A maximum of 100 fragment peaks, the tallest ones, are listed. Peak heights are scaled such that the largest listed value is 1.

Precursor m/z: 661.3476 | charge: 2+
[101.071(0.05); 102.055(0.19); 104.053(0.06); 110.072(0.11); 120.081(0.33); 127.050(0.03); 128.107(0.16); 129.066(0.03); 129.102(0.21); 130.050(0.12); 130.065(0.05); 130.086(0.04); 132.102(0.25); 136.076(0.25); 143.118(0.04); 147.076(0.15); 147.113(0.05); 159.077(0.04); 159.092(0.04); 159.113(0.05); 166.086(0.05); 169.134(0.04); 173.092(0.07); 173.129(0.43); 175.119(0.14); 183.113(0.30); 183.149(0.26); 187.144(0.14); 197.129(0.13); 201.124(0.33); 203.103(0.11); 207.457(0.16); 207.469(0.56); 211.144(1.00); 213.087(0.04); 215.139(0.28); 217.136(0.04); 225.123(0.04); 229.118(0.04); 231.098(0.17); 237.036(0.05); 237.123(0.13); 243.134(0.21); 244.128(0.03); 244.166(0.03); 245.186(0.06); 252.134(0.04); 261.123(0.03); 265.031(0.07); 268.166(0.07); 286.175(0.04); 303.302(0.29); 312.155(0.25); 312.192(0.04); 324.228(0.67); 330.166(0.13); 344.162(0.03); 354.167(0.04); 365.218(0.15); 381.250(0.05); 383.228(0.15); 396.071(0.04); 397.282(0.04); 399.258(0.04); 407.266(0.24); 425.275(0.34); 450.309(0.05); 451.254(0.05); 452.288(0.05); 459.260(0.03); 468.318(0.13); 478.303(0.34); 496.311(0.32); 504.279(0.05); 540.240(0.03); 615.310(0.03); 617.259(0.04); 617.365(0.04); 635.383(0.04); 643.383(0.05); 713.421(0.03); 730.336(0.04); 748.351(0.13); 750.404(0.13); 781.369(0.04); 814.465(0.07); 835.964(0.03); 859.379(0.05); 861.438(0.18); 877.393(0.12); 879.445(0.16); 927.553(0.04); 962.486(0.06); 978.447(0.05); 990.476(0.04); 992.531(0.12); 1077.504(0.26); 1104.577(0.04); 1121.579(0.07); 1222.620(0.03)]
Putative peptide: VTELEDKFDLL [0.99]
Modifications: none | Formula: C60H96N12O21 | Calculated monoisotopic mass: 1320.6813 Da | Share of listed intensity explained: 27% | Backbone bonds with an ion: 9 of 10 | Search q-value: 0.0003 | Source protein: Exosome complex component 10 (Exosc10, P56960) | Residues: 103-113 | Organism: Mus musculus | Cleavage: one end was not made by the enzyme
Fragment matches: a2 at 173.129, imm. F at 120.081, b2 at 201.124, b2-H2O at 183.113, b9 at 1077.504, b3-H2O at 312.155, y1 at 132.102, imm. E at 102.055, y7-H2O at 861.438, y7 at 879.445, y6 at 750.404, b3 at 330.166, y8 at 992.531, y9 at 1121.579, y2 at 245.186, b8 at 962.486, int. KFDL at 504.279, y5-H2O at 617.365, y5 at 635.383, y10 at 1222.620

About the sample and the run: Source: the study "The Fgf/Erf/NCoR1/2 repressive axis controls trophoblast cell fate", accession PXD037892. The sample under study is from Mus musculus. Sample details: strain: TSGFP trophoblast stem cell line; material: trophoblast stem cells; genotype: Tbl1x-3xFlag overexpression; treatment: PD0325901; dose: 3 µM; extract: anti-FLAG co-immunoprecipitation of nuclear extract, on-bead digest; method: Q Exactive HF. The sample was digested using trypsin. The experiment used HCD for fragmentation.